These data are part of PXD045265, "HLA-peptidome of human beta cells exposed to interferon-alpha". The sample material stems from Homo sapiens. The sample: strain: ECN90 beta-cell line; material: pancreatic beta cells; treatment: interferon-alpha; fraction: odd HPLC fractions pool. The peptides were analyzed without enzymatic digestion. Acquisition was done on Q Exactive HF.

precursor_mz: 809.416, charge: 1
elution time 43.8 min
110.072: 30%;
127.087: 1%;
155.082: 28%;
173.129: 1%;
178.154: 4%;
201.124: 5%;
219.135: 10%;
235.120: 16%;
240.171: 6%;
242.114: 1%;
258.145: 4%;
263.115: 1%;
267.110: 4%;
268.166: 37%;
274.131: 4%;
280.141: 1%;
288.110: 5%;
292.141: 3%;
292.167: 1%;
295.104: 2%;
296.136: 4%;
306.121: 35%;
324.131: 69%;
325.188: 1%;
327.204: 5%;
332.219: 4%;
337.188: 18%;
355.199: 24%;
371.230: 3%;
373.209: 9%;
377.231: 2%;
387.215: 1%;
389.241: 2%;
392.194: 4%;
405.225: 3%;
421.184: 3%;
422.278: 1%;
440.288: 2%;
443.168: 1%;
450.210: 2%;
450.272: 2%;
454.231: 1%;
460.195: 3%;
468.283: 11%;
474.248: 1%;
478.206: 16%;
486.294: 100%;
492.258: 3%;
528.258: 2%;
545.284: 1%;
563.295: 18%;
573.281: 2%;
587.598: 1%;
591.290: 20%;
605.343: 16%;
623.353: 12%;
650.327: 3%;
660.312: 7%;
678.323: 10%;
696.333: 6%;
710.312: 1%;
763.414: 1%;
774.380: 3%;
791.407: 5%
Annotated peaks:
* 219.135 = y2
* 332.219 = y3
* 389.241 = y4
* 486.294 = y5
* 623.353 = y6
* 324.131 = b3
* 421.184 = b4
* 478.206 = b5
* 591.290 = b6
* 678.323 = b7
* 201.124 = y2-H2O
* 371.230 = y4-H2O
* 468.283 = y5-H2O
* 605.343 = y6-H2O
* 460.195 = b5-H2O
* 573.281 = b6-H2O
* 660.312 = b7-H2O
* 296.136 = a3
* 450.210 = a5
* 563.295 = a6
* 650.327 = a7
* 791.407 = precursor-H2O
* 127.087 = internal PG-CO
* 155.082 = internal PG
* 235.120 = internal HP
* 258.145 = internal GLS
* 267.110 = internal EH
* 268.166 = internal PGL
* 292.141 = internal HPG
* 355.199 = internal PGLS
* 405.225 = internal HPGL
* 110.072 = immonium H
Ranking:
  GEHPGLSI, 0.99
Modifications: none
Elemental formula: C35H56N10O12
Calculated mass: 808.4079 Da
Intensity explained: 78%
Cleavages seen: 6 of 7
Observed mass: 808.409 Da
Stretches of unproven order: G1-E2